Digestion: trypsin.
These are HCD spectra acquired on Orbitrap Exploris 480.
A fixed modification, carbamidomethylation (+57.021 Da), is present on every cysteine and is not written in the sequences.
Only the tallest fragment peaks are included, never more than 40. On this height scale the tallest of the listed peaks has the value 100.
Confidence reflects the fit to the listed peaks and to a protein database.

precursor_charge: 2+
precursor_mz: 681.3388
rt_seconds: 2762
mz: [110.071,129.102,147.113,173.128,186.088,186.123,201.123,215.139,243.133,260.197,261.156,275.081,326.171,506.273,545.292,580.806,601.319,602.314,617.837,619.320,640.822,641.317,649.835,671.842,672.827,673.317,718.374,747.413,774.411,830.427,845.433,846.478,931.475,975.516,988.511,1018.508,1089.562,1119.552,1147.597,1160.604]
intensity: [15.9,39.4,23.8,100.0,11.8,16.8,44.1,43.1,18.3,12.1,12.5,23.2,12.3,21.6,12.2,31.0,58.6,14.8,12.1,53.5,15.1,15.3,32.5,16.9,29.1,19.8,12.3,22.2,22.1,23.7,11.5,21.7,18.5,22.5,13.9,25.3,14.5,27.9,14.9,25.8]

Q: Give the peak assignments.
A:
y1-H2O 129.102
y1 147.113
a2 215.139
b2 243.133
y2 260.197
b3-H2O 326.171
y5 601.319
p-NH3 2+ 672.827
y7 830.427
y8 931.475
y9 1018.508
y10 1119.552

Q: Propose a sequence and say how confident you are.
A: ELTSTTQPEDIK
Estimated probability: 0.90
Next best: none
Apparently also in the isolation window: SIANEVKPNFNK/2 at m/z 680.86, with b2 201.123, y2 261.156, y5 619.320, y6 747.413, y7 846.478, y9 1089.562, y10 1160.604